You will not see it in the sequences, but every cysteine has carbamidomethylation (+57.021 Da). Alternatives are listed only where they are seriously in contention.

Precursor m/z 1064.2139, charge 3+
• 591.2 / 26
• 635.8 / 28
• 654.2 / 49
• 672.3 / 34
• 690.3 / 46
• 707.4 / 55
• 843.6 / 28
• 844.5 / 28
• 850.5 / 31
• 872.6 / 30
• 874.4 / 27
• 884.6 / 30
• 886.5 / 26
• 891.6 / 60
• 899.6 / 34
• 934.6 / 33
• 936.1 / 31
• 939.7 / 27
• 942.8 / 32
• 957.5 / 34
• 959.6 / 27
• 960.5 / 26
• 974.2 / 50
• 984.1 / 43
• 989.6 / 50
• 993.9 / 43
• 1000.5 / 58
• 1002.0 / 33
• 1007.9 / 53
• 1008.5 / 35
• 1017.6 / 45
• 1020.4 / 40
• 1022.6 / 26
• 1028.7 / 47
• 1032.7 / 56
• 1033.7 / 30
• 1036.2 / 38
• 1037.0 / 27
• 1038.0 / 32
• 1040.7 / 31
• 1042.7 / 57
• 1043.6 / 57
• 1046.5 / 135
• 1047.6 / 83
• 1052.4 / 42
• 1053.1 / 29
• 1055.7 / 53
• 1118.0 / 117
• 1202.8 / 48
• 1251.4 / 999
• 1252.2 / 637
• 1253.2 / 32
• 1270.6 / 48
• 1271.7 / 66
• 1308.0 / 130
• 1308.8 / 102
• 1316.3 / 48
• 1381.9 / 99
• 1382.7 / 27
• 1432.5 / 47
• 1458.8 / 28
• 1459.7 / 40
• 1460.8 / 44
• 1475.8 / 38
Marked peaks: 1270.6 -> y11 | 1118.0 -> y19^2 | 1202.8 -> y21^2 +GL | 1251.4 -> y22^2 +P | 1308.0 -> y23^2 +I | 690.3 -> b7 | 844.5 -> b9 +PG | 957.5 -> b10 +L
Possible peptides:
- AVASTFIPGLNPQNPHYIPGYTGHCPLLR [high, 90%]
Modified residues: only the fixed ones | Mass error: +0.5 ppm | Bonds covered: 6 of 28 | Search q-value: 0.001

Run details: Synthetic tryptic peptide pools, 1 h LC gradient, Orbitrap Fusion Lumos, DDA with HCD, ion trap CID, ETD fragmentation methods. Fragmentation used: CID. Fragment m/z values are accurate only to about 0.5. The peptides are synthetic standards.